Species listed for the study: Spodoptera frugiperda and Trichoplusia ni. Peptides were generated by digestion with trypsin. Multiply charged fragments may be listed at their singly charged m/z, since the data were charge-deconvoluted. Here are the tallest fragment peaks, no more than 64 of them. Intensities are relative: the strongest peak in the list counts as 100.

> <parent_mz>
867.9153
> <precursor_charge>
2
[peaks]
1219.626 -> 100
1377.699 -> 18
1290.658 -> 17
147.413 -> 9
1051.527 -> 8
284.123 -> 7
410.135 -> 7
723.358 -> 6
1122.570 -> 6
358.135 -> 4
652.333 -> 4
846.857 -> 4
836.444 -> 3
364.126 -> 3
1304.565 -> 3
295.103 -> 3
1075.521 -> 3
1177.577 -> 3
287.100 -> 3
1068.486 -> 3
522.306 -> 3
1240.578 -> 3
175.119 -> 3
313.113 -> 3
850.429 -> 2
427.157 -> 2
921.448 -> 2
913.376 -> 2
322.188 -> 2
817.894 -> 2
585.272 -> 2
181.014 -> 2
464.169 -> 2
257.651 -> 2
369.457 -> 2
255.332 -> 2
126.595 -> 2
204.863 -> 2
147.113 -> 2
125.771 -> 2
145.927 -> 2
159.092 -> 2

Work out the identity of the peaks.
175.119 → y(1)
652.333 → y(4)
723.358 → y(5)
836.444 → y(6)
1051.527 → y(8)
1122.570 → y(9)
1219.626 → y(10)
1290.658 → y(11)
1377.699 → y(12)
287.100 → b(4)
358.135 → b(5)
427.157 → b(6)-H2O
159.092 → imm W

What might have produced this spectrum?
GGGDASAPASQLAWQYR
Estimated confidence: 0.99

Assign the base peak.
For m/z 1219.626, the assignment is y(10): the last 10 residues (PASQLAWQYR), charge 1+.

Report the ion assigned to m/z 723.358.
It is y(5) at m/z 723.358: the last 5 residues (AWQYR), charge 1+.